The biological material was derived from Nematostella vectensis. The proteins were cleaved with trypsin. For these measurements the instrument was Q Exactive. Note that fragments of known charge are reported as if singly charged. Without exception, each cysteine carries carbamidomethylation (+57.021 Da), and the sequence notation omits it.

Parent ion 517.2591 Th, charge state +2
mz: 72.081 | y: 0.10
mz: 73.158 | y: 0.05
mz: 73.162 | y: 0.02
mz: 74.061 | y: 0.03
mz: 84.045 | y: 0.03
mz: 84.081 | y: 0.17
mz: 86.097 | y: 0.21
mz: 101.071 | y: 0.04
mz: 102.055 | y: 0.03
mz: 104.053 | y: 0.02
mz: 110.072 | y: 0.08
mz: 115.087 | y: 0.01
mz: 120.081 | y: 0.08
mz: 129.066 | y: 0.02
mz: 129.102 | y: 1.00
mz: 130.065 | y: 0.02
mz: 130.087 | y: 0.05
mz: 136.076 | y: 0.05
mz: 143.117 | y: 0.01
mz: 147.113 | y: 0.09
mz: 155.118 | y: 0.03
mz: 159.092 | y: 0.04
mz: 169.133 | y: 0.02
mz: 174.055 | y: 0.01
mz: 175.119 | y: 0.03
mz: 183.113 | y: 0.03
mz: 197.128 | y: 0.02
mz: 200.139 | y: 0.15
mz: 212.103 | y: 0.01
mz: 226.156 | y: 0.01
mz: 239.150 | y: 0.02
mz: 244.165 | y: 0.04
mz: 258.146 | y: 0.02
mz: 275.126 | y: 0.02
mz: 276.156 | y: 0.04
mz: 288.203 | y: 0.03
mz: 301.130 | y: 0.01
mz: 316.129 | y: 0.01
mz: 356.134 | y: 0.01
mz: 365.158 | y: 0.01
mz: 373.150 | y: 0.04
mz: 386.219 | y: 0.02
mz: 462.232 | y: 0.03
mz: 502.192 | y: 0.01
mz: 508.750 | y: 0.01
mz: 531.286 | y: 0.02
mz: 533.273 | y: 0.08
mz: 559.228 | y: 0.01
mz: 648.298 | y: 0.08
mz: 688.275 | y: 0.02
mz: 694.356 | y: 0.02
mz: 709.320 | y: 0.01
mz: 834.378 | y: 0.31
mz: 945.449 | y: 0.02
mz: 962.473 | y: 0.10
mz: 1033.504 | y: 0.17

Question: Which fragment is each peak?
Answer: immonium E-H2O at 84.05 | immonium K-NH3 at 84.08 | immonium E at 102.06 | y1-H2O at 129.10 | y1-NH3 at 130.09 | y1 at 147.11 | immonium W at 159.09 | b2-NH3 at 183.11 | b2 at 200.14 | y2-H2O at 258.15 | y2 at 276.16 | int. WDA at 373.15 | b3 at 386.22 | y3 at 462.23 | int. DAWE at 502.19 | p-NH3 2+ at 508.75 | y4 at 533.27 | int. WDAW at 559.23 | y5 at 648.30 | y6 at 834.38 | y7-NH3 at 945.45 | y7 at 962.47 | p at 1033.50

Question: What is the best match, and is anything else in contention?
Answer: {"AKWDAWEK": "99%"}

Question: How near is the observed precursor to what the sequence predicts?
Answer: Theoretical m/z = 517.2587, thus error = +0.7 ppm.